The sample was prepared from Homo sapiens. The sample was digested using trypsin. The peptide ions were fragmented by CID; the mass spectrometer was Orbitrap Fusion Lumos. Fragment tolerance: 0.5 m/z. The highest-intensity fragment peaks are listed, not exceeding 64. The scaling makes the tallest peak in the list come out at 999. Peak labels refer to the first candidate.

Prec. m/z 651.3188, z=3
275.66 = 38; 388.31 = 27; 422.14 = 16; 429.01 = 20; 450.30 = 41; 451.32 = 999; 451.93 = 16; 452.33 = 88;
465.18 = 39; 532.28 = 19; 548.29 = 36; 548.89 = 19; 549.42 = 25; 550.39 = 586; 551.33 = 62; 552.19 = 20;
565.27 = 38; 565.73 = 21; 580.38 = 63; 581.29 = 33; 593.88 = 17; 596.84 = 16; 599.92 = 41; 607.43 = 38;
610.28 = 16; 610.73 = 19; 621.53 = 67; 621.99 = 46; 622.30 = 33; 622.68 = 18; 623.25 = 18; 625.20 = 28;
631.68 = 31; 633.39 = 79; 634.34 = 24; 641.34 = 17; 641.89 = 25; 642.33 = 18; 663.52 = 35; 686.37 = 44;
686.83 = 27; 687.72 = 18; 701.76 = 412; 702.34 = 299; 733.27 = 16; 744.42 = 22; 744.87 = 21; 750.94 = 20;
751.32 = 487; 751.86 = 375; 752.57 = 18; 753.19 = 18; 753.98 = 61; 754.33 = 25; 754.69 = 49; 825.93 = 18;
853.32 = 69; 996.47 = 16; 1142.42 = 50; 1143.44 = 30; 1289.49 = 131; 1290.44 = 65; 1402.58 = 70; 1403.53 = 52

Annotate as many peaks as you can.
451.32 [y1]; 550.39 [y2]; 275.66 [y2^2]; 663.52 [y3]; 599.92 [y7^2]; 744.42 [y9^2]; 465.18 [b4]; 625.20 [b5]; 754.33 [b6]; 853.32 [b7]; 1142.42 [b9]; 1289.49 [b10]; 1402.58 [b11]; 701.76 [b11^2]; 751.32 [b12^2]; 551.33 [y2 M+1]; 1143.44 [b9 M+1]; 1290.44 [b10 M+1]; 1403.53 [b11 M+1]

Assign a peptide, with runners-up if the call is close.
SDVYC[Carbamidomethyl]EVC[Carbamidomethyl]EFLVK[TMTpro] (0.99)

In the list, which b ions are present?
b4, b5, b6, b7, b9, b10, b11 and b12.

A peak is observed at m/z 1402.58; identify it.
m/z 1402.58 is assigned as b11, that is, the first 11 residues (SDVYCEVCEFL), charge 1+.

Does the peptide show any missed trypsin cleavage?
None present.